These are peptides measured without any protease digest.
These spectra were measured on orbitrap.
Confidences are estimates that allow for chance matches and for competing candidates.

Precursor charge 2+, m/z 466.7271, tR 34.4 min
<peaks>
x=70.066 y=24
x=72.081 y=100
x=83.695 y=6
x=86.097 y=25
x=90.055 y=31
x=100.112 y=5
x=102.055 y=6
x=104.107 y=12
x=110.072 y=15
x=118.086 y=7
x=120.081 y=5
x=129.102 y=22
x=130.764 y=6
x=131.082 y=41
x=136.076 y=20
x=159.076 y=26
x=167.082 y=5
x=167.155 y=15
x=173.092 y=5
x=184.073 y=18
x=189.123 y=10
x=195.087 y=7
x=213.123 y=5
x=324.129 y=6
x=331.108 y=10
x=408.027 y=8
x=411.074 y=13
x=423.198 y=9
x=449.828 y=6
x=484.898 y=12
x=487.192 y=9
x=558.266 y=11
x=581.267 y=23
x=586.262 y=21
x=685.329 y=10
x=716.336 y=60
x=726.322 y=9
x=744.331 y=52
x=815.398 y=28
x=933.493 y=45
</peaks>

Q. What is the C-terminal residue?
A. Alanine (A)

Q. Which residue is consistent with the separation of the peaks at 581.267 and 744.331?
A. The gap is 163.064, which matches tyrosine (Y), residue mass 163.063.

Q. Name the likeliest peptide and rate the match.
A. SAVGHEYVA (confidence 90%); ASTHSPYVA (confidence 10%)

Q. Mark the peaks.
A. y(1) at 90.055; y(2) at 189.123; b(2) at 159.076; b(6) at 581.267; b(7) at 744.331; b(7)-H2O at 726.322; a(2) at 131.082; a(7) at 716.336; int. GH at 195.087; int. GHE at 324.129; int. VGHE at 423.198; int. GHEY at 487.192; Imm-V at 72.081; Imm-E at 102.055; Imm-H at 110.072; Imm-Y at 136.076

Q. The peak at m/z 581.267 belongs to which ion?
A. The peak at m/z 581.267 is the ion b(6), which here means the first 6 residues (SAVGHE), charge 1+.

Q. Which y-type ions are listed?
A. y1 and y2.

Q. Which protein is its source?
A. Hematopoietic lineage cell-specific protein (HCLS1, P14317), residues 97 to 105.

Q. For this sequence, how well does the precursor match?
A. m/z calculated: 466.7272. Resulting error: -0.3 ppm.